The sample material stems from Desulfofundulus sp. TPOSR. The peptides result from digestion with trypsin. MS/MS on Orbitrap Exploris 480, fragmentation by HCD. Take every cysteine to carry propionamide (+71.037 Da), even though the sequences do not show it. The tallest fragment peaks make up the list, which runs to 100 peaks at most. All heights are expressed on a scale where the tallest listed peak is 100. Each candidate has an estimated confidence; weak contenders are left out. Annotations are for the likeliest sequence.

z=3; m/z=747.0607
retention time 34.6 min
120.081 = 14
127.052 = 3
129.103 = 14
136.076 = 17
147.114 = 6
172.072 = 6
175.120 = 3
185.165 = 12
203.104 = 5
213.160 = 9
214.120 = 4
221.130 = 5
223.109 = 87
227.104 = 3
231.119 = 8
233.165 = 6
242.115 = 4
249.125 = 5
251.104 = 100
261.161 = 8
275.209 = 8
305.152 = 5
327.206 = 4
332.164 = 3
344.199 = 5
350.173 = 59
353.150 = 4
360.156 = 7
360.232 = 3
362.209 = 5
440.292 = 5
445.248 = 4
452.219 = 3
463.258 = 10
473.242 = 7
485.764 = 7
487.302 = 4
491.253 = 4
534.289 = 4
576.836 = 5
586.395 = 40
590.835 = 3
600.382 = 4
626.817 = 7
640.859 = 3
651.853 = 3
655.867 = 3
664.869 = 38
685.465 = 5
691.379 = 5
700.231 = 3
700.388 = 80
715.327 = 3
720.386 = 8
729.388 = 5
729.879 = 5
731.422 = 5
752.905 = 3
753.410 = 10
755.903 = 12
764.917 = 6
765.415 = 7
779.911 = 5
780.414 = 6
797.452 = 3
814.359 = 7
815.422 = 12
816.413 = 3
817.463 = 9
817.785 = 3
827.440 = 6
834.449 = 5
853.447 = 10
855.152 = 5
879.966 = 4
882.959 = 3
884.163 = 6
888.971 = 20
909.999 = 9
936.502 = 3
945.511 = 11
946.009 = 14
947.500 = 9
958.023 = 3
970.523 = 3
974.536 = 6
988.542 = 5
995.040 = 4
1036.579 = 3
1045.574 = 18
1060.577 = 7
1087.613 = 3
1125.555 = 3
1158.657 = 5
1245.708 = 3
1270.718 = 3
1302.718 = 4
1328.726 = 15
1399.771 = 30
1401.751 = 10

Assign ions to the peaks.
147.114 → y1
275.209 → y2
586.395 → y5
685.465 → y6
988.542 → y8
1045.574 → y9
1158.657 → y10
1245.708 → y11
1302.718 → y12
651.853 → y12++
1399.771 → y13
700.388 → y13++
764.917 → y14++
815.422 → y15++
888.971 → y16++
945.511 → y17++
995.040 → y18++
251.104 → b2
350.173 → b3
463.258 → b4
129.103 → y1-H2O
691.379 → y13-H2O++
755.903 → y14-H2O++
879.966 → y16-H2O++
936.502 → y17-H2O++
332.164 → b3-H2O
445.248 → b4-H2O
223.109 → a2
185.165 → int(VL-CO)
213.160 → int(VL)
221.130 → int(FT-CO)
227.104 → int(EP)
233.165 → int(LF-CO)
242.115 → int(PGS)
249.125 → int(FT)
261.161 → int(LF)
344.199 → int(LFT-H2O)
360.232 → int(VLF)
362.209 → int(LFT)
440.292 → int(PTLK)
491.253 → int(LFTE)
120.081 → imm(F)
136.076 → imm(Y)
765.415 → y14++ isotope
946.009 → y17++ isotope

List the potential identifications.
{"SYVLFTEPGSLGCEVPTLKK": "90%"}
Another precursor seems to contribute: VNIVVHGHNPLLSEMIVAAAR, charge 3, m/z 747.42; its peaks: y1 175.120, b2 214.120, b3 327.206, y5 487.302, y6 600.382, y7 731.422, y9 947.500, b9 970.523, y12 1270.718